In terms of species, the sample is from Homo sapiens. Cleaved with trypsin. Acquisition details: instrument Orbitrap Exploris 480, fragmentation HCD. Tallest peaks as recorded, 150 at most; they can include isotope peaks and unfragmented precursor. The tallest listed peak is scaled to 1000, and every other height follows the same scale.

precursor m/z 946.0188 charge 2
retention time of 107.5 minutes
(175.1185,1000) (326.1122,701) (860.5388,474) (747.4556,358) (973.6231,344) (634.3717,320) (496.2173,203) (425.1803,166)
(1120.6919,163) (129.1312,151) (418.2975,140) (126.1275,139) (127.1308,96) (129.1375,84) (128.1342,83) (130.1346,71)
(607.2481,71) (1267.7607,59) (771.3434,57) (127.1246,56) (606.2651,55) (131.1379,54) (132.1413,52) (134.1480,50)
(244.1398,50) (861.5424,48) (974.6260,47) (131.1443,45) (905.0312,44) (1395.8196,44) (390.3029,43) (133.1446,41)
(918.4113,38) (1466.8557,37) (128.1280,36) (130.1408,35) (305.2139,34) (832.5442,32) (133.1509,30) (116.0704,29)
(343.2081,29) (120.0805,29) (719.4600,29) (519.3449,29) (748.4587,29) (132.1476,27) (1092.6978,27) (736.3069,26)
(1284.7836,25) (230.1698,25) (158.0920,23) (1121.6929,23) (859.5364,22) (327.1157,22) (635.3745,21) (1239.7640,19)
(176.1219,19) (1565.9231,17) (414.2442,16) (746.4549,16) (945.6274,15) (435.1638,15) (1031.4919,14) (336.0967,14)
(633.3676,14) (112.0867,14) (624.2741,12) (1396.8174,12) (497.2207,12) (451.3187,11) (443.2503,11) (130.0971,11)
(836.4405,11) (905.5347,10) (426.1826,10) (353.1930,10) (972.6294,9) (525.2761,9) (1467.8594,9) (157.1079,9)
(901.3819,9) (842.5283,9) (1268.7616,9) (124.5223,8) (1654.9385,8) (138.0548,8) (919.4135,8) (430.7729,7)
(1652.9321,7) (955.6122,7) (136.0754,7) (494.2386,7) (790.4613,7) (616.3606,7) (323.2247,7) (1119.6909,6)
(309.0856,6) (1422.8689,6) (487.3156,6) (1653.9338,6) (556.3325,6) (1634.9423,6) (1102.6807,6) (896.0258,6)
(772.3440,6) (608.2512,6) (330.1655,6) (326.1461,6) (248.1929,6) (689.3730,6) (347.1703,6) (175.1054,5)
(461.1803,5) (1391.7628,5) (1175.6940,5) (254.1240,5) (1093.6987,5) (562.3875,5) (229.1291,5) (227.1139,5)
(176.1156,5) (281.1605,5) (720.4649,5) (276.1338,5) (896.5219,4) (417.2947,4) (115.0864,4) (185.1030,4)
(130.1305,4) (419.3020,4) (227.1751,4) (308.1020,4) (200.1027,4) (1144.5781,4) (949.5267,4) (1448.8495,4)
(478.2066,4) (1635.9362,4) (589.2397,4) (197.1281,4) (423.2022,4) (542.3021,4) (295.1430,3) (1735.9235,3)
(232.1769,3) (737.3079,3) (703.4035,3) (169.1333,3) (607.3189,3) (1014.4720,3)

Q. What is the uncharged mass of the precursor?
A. The calculation (m/z − 1.00728) × 2 returns 1890.023 Da.

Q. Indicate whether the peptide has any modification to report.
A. Yes, modified as follows: a TMTpro tag on the N-terminus and trioxidation on C12.

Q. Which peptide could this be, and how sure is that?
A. [TMTpro]-ITDIIIFFQAVC[Trioxidation]R, 0.90

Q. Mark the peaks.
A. [(175.1185, "y1"), (326.1122, "y2"), (860.5388, "b5"), (747.4556, "b4"), (973.6231, "b6"), (634.3717, "b3"), (496.2173, "y4"), (425.1803, "y3"), (1120.6919, "b7"), (129.1312, "reporter ion"), (418.2975, "b1"), (126.1275, "reporter ion"), (127.1308, "reporter ion"), (129.1375, "reporter ion"), (128.1342, "reporter ion"), (130.1346, "reporter ion"), (607.2481, "y5-NH3"), (1267.7607, "b8"), (771.3434, "y6"), (127.1246, "reporter ion"), (131.1379, "reporter ion"), (132.1413, "reporter ion"), (134.1480, "reporter ion"), (861.5424, "b5+i"), (974.6260, "b6+i"), (131.1443, "reporter ion"), (1395.8196, "b9"), (390.3029, "a1"), (133.1446, "reporter ion"), (918.4113, "y7"), (1466.8557, "b10"), (128.1280, "reporter ion"), (130.1408, "reporter ion"), (305.2139, "intact tag"), (832.5442, "a5"), (133.1509, "reporter ion"), (120.0805, "imm F"), (719.4600, "a4"), (519.3449, "b2"), (748.4587, "b4+i"), (132.1476, "reporter ion"), (1092.6978, "a7"), (158.0920, "y1-NH3"), (1121.6929, "b7+i"), (327.1157, "y2+i"), (635.3745, "b3+i"), (1239.7640, "a8"), (176.1219, "y1+i"), (1565.9231, "b11"), (945.6274, "a6"), (1031.4919, "y8"), (112.0867, "imm R-NH3"), (624.2741, "y5"), (1396.8174, "b9+i"), (497.2207, "y4+i"), (443.2503, "int(TDII)"), (426.1826, "y3+i"), (1467.8594, "b10+i"), (157.1079, "y1-H2O"), (901.3819, "y7-NH3"), (842.5283, "b5-H2O"), (1268.7616, "b8+i"), (919.4135, "y7+i"), (955.6122, "b6-H2O"), (494.2386, "int(FFQA)"), (616.3606, "b3-H2O"), (309.0856, "y2-NH3"), (1102.6807, "b7-H2O"), (772.3440, "y6+i"), (608.2512, "y5-NH3+i"), (330.1655, "int(TDI)"), (347.1703, "int(FQA)"), (1093.6987, "a7+i"), (720.4649, "a4+i"), (276.1338, "int(FQ)"), (130.1305, "reporter ion"), (419.3020, "b1+i"), (227.1751, "int(II)"), (308.1020, "y2-H2O"), (200.1027, "int(QA)"), (1144.5781, "y9"), (1448.8495, "b10-H2O"), (478.2066, "y4-H2O"), (423.2022, "int(FFQ)"), (295.1430, "int(FF)"), (1014.4720, "y8-NH3")]

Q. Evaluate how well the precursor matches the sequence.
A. -0.8 ppm, based on a calculated m/z of 946.0196.